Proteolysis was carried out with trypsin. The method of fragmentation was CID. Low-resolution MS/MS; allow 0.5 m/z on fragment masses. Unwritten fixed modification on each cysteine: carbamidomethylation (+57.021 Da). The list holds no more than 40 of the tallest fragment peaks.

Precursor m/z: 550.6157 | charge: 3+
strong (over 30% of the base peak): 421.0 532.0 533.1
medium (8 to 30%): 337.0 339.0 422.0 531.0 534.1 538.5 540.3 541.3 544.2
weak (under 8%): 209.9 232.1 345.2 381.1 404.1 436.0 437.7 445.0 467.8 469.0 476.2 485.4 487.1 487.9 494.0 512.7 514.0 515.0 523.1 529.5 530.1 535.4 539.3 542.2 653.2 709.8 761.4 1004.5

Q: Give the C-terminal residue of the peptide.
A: Residue: arginine (R).

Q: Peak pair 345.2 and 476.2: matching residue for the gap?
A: The match is methionine (M): gap 131.0, residue mass 131.0.

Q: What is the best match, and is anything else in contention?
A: FASEVAGVQDLGMLGR
Confidence in the match: 99%
Lower-ranked matches: none in contention

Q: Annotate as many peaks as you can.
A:
- 232.1: y2
- 345.2: y3
- 476.2: y4
- 533.1: y5
- 653.2: b13++
- 709.8: b14++
- 1004.5: b10

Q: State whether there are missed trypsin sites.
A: Missed sites: 0.

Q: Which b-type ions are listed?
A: b10, b13 and b14.

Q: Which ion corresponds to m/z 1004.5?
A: Identity of m/z 1004.5: b10 - the first 10 residues (FASEVAGVQD), charge 1+.

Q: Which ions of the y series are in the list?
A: y2, y3, y4 and y5.